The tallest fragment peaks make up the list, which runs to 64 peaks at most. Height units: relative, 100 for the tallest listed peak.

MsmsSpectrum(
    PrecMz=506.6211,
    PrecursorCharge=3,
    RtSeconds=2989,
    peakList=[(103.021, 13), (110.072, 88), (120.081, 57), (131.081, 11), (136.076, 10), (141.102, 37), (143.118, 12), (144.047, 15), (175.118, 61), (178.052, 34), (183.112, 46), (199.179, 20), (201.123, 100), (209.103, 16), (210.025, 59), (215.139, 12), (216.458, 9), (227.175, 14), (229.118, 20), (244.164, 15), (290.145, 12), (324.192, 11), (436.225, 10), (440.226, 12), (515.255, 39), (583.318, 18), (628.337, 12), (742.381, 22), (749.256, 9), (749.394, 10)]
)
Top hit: EVLLLAHNLPQN[+0.9840]R
Estimated confidence: highly likely, 95%
Not ruled out: none
PTMs: deamidation on N12
Molecular formula: C67H112N20O20
Precursor error: +3.5 ppm
Bonds covered: 7 of 12
Source protein: Cell adhesion molecule CEACAM6 (CEACAM6, P40199)
Position in protein: 50-62
Protein's organism: Homo sapiens
Precursor neutral mass: 1516.841 Da
Explained peaks: a2 at 201.123, H immonium at 110.072, y1 at 175.118, y4 at 515.255, y6 at 742.381, b2 at 229.118, int. LL-CO at 199.179, int. AH at 209.103, int. LL at 227.175, y5 at 628.337, y7++ at 440.226, y2 at 290.145, b3-H2O at 324.192

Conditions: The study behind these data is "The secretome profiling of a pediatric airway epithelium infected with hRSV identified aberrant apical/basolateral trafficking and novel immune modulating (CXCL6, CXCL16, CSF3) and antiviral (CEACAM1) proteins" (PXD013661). The sample was prepared from Homo sapiens. Sample details: material: well-differentiated pediatric bronchial epithelial cell culture secretome; time: 96 hours post-infection. For digestion, trypsin was used. MS2 spectra: HCD, acquired on Q Exactive.